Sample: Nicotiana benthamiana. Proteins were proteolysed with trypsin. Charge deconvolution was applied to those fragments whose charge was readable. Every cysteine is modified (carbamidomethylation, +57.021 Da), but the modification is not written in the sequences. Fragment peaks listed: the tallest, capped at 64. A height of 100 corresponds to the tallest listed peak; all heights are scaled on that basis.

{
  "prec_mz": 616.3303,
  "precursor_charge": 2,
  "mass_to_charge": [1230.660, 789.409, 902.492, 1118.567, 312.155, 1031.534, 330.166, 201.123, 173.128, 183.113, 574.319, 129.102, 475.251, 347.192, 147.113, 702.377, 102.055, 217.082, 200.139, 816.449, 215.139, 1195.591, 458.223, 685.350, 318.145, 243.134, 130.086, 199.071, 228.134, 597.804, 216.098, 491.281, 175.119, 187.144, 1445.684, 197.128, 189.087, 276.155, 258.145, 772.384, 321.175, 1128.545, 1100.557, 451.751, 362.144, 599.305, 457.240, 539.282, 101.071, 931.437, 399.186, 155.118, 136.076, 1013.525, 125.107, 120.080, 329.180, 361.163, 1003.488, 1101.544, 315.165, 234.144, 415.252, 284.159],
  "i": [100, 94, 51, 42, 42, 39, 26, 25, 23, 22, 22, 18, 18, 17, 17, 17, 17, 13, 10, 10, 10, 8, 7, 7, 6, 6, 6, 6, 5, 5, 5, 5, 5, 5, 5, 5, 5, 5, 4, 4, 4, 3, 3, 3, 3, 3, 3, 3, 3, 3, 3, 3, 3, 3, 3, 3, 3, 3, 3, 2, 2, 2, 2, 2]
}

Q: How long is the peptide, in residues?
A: 11 residues in total.

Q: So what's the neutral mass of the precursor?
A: 1230.646 Da, i.e. (m/z − 1.00728) × 2.

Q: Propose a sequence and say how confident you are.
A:
#1 LSELSQVQAEK, probability 0.99

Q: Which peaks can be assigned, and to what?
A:
101.071 → imm Q
102.055 → imm E
129.102 → y1-H2O
130.086 → y1-NH3
147.113 → y1
173.128 → a2
183.113 → b2-H2O
189.087 → int(SE-CO)
199.071 → int(SE-H2O)
200.139 → int(QV-CO)
201.123 → b2
215.139 → int(EL-CO)
216.098 → int(SQ)
217.082 → int(SE)
228.134 → int(QV)
243.134 → int(EL)
258.145 → y2-H2O
276.155 → y2
312.155 → b3-H2O
315.165 → int(SQV)
329.180 → y3-H2O
330.166 → b3
347.192 → y3
451.751 → y8++
457.240 → y4-H2O
458.223 → y4-NH3
475.251 → y4
574.319 → y5
685.350 → y6-NH3
702.377 → y6
772.384 → y7-NH3
789.409 → y7
902.492 → y8
1013.525 → y9-H2O
1031.534 → y9
1100.557 → y10-H2O
1101.544 → y10-NH3
1118.567 → y10

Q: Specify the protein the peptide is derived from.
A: Nuclear-pore anchor (LOC104243124, A0A1U7XX72, Nicotiana sylvestris), residues 85 to 95; the same sequence is also encoded elsewhere (other genes: 4).

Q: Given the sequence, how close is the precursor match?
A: Theory gives m/z 616.3301; the error is then +0.4 ppm.